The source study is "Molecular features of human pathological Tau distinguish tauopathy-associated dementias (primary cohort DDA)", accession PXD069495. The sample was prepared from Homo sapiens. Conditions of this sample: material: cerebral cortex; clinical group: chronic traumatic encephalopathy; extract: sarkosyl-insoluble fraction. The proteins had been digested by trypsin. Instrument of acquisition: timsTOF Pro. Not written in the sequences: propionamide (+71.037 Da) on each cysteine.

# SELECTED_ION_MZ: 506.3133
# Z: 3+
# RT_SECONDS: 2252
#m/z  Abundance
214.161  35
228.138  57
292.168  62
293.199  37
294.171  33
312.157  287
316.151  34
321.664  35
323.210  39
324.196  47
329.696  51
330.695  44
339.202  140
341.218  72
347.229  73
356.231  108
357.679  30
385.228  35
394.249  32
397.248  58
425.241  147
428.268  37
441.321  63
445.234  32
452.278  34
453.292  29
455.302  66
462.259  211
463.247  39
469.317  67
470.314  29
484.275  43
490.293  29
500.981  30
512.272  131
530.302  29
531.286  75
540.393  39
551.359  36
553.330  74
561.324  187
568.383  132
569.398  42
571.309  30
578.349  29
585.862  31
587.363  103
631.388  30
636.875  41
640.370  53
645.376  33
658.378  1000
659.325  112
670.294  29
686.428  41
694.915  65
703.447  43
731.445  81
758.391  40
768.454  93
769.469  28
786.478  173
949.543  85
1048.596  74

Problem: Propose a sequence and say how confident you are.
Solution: KVQIVYKPVDLSK (prob. 0.99)

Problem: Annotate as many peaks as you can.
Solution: [(658.378, "y6"), (312.157, "internal PVD"), (462.259, "y4"), (561.324, "y5"), (786.478, "y7"), (425.241, "internal PVDL"), (339.202, "b3-NH3"), (568.383, "b5"), (512.272, "internal PVDLS"), (356.231, "b3"), (768.454, "y7-H2O"), (949.543, "y8"), (731.445, "b6"), (1048.596, "y9"), (347.229, "y3"), (341.218, "internal VQI"), (469.317, "b4"), (694.915, "y12(2+)"), (441.321, "a4"), (292.168, "internal YK"), (640.370, "y6-H2O"), (329.696, "y6(2+)"), (703.447, "a6"), (636.875, "y11-NH3(2+)"), (551.359, "b5-NH3"), (385.228, "y7-NH3(2+)"), (316.151, "internal DLS"), (452.278, "b4-NH3"), (645.376, "y11(2+)"), (445.234, "y4-NH3")]

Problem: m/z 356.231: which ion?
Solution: At m/z 356.231 the ion is b3, which denotes the first 3 residues (KVQ), charge 1+.

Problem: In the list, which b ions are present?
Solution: b3, b4, b5 and b6.

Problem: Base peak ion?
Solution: The signal at m/z 658.378 is annotated y6: the last 6 residues (PVDLSK), charge 1+.

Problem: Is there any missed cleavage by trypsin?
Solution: Count: 1. Location: after K1.